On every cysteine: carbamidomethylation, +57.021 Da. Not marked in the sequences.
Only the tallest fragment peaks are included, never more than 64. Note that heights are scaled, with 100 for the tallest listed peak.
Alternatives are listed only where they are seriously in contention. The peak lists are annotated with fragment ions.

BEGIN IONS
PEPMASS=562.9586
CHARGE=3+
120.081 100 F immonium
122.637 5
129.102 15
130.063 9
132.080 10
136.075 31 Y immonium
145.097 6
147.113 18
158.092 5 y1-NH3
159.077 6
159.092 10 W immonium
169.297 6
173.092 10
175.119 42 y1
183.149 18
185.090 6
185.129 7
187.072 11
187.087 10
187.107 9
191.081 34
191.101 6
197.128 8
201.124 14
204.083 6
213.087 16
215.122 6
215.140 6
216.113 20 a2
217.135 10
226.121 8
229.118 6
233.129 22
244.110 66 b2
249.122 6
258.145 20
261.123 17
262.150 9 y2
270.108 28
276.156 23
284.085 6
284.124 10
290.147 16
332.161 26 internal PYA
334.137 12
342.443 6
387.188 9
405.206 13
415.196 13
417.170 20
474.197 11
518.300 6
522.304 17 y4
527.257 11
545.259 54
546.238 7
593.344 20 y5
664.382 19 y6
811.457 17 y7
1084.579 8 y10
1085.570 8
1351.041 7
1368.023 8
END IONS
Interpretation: GWVPYATTFAAFLSR (prob. 99%)
Theoretical neutral mass: 1685.8566 Da
Cleavages seen: 8 of 14
Source protein: Transketolase 2 (tktB, A0ABY3YVY9)
Organism: Streptomyces rimosus

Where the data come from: Derived from Streptomyces rimosus subsp. rimosus. Experimental condition: material: cells. The proteins had been digested by trypsin. Instrument of acquisition: Q Exactive HF. Where isotope peaks gave a fragment's charge, it was converted to its singly charged m/z.